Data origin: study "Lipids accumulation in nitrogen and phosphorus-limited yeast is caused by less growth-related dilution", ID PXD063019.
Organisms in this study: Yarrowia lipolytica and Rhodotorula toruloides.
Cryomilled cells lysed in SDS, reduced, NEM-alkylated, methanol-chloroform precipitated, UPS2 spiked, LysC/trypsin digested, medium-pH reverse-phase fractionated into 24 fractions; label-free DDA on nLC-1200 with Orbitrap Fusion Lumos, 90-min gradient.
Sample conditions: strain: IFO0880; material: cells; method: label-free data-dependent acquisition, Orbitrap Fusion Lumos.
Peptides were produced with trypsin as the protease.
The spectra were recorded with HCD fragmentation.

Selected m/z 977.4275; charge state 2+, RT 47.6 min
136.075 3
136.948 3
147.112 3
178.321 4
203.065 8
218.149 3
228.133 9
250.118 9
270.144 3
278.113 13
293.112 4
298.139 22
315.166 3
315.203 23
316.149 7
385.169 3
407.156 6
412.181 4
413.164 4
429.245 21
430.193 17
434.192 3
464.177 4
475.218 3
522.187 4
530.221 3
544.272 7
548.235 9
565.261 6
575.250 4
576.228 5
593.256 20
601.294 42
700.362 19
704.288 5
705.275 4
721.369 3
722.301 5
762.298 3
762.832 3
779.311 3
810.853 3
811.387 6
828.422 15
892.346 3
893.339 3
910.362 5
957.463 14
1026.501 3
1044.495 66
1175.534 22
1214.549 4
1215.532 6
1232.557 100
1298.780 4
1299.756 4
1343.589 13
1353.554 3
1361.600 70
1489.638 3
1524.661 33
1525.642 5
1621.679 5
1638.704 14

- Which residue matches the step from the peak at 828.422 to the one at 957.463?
  Gap 129.041: glutamate (E), residue mass 129.043.

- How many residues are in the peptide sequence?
  Residue count: 18.

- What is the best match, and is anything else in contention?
  1. DSINYEGMSEQVGDNPAK [99%]

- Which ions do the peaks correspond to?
  1232.557 y12, 1361.600 y13, 1044.495 y10, 601.294 y6, 1524.661 y14, 315.203 y3, 298.139 b3-H2O, 1175.534 y11, 429.245 y4, 593.256 b5, 700.362 y7, 430.193 b4, 828.422 y8, 957.463 y9, 1638.704 y15, 278.113 NY internal, 1343.589 y13-H2O, 250.118 NY-CO internal, 228.133 IN internal, 203.065 b2, 316.149 b3, 544.272 y5, 811.387 y8-NH3, 565.261 a5, 407.156 NYE internal, 1215.532 y12-NH3, 910.362 b8, 722.301 b6, 576.228 b5-NH3, 704.288 b6-H2O, 1621.679 y15-NH3, 1214.549 y12-H2O, 464.177 NYEG internal, 575.250 b5-H2O, 705.275 b6-NH3, 413.164 b4-NH3, 412.181 b4-H2O, 293.112 YE internal, 1353.554 b12, 147.112 y1, 136.075 Imm-Y, 762.298 b7-NH3, 893.339 b8-NH3, 810.853 y15-H2O 2+, 892.346 b8-H2O, 315.166 SIN internal, 762.832 y14 2+, 218.149 y2

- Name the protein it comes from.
  BY PROTMAP: gi|472586996|gb|EMS24495.1| glucose inhibited division protein A [Rhodosporidium toruloides NP11] gi|647394819|emb|CDR36053.1| RHTO0S01e13168g1_1 [Rhodosporidium toruloides] (FGENESH: predicted gene_2.322, A0A0K3C9J3, Rhodotorula toruloides), residues 267 to 284.

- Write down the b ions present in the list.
  b2, b3, b4, b5, b6, b8 and b12.

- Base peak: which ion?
  At m/z 1232.557: y12, corresponding to the last 12 residues (GMSEQVGDNPAK), charge 1+.

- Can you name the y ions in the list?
  y1, y2, y3, y4, y5, y6, y7, y8, y9, y10, y11, y12, y13, y14 and y15.